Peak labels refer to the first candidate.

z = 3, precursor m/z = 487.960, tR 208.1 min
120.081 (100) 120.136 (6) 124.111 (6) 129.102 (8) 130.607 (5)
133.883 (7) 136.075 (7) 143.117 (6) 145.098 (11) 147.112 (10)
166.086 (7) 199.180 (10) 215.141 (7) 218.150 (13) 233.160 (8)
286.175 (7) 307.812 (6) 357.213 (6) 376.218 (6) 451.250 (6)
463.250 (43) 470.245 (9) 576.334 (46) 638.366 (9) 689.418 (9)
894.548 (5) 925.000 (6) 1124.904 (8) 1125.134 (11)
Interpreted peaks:
147.112,y1 +K
218.150,y2 +A
145.098,y3²⁺ +A
376.218,y4 +S
463.250,y5 +S
576.334,y6 +L
689.418,y7 +I
286.175,b3 +ATI
357.213,b4 +A
129.102,y1-H2O
120.081,imm(F)
Top candidate: ATIAVLGFILSSAAK
Est. probability: 99%
Modified residues: none
Molecular formula: C68H116N16O19
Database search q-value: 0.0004
Protein: COMM domain containing 4 (COMMD4, H0Z069)
Species: Taeniopygia guttata
Stretches of unproven order: A1-I3, V5-F8

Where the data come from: The sample was obtained from Taeniopygia guttata. Gonads dounced in RIPA buffer, 150 µg protein run on NuPAGE gel, 4 molecular-weight fractions per sample, in-gel trypsin digestion, StageTip desalting; EASY-nLC 1200 C18 215-min gradient, Q Exactive HF Top20 DDA, MaxQuant LFQ. Sample details: run type: fraction series; extract: RIPA buffer protein extract, SDS-PAGE in-gel tryptic digest. The sample was digested using trypsin. MS2 fragmentation method: HCD.